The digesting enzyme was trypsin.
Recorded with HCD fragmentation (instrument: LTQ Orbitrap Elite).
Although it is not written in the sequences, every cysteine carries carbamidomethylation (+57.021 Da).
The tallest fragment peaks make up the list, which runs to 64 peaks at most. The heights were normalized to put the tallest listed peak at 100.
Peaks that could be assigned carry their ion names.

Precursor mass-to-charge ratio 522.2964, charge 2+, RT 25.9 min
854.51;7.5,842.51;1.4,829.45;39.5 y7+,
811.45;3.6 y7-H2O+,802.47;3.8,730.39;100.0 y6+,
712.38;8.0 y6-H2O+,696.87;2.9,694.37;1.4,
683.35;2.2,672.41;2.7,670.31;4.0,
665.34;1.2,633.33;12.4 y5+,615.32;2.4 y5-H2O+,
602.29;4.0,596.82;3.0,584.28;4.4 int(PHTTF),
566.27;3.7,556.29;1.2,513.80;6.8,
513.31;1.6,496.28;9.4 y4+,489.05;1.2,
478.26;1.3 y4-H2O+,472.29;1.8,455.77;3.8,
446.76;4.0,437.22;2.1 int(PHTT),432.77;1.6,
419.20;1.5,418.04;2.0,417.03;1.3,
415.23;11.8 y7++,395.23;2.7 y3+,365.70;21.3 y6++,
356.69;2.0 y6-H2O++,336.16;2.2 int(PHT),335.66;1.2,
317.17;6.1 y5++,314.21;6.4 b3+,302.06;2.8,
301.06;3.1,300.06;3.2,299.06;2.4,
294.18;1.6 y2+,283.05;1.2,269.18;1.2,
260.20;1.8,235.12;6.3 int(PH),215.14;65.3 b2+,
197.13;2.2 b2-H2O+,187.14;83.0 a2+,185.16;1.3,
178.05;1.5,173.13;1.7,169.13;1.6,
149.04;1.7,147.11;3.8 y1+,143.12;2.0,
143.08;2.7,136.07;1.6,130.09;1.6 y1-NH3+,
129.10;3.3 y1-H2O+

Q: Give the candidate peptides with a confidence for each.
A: {"TIVPHTTFK": "99%"}